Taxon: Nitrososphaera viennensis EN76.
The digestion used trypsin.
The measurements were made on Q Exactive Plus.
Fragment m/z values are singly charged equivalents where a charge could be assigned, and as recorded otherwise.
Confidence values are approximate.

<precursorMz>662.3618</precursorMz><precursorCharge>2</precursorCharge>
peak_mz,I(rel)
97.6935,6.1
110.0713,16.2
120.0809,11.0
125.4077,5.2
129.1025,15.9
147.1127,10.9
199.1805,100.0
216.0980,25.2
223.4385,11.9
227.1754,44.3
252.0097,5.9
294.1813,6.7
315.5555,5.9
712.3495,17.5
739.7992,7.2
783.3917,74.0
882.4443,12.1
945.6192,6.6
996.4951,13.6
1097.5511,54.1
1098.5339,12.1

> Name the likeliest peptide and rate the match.
ILTNVATTSEFK, probability 99%

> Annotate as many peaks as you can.
120.0809 Imm-F | 129.1025 y1-H2O+ | 147.1127 y1+ | 199.1805 a2+ | 216.0980 TN internal | 227.1754 b2+ | 294.1813 y2+ | 712.3495 y6+ | 783.3917 y7+ | 882.4443 y8+ | 996.4951 y9+ | 1097.5511 y10+

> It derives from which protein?
Uncharacterized protein (NVIE_025340, A0A060HJT4), residues 218 to 229.

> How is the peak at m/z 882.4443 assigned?
m/z 882.4443, ion y8+, the last 8 residues (VATTSEFK), charge 1+.

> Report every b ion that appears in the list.
b2.